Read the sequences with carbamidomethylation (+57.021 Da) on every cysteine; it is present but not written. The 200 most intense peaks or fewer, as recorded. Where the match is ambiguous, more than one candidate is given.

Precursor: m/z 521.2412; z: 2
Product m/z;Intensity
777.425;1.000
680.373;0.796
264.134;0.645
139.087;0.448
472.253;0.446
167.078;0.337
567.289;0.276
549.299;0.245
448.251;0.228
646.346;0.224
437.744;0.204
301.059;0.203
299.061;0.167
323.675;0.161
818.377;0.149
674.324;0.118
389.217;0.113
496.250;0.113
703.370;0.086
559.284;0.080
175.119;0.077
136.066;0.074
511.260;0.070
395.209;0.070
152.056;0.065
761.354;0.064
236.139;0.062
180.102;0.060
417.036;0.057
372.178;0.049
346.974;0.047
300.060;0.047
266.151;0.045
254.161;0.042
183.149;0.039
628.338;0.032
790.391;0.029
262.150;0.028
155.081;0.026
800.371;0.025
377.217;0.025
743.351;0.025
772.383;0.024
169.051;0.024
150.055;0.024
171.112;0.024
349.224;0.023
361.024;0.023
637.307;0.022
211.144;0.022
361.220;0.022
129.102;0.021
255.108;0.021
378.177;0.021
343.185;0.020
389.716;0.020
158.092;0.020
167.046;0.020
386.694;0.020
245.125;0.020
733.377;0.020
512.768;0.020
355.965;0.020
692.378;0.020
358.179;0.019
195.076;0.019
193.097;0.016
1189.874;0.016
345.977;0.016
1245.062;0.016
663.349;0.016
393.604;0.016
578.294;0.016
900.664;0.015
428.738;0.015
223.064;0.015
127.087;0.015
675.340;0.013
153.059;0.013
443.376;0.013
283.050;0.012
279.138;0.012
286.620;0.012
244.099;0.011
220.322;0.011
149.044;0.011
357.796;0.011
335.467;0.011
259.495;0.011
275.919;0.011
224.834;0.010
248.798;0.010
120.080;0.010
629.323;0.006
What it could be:
  S(ph)PPLATGYR | confident, 99%
Modified residues: phosphorylation on S1; Formula: C43H69N12O16P; Calculated mass: 1040.4692 Da; Error: -1.3 ppm; Bonds covered: 7 of 8; Species: Homo sapiens
Marked peaks:
175.12: y1
395.21: y3
496.25: y4
567.29: y5
680.37: y6
777.43: y7
389.22: y7 2+
437.74: y8 2+
158.09: y1-NH3
378.18: y3-NH3
663.35: y6-NH3
428.74: y8-H2O 2+
167.08: b2-H3PO4
264.13: b3-H3PO4
377.22: b4-H3PO4
448.25: b5-H3PO4
549.30: b6-H3PO4
472.25: precursor-H3PO4 2+
183.15: internal PL-CO
211.14: internal PL
389.72: y7 2+ M+1

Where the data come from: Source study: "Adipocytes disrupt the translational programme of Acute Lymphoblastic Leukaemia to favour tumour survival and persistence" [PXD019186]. Organism: Homo sapiens. Sample details: strain: Nalm-6; material: leukaemia cells isolated from co-culture; health: acute lymphoblastic leukaemia; medium: RPMI 1640 with 10% FBS; extract: phosphopeptides (TiO2 enrichment). Protein cleavage by trypsin. The spectra were recorded on Q Exactive.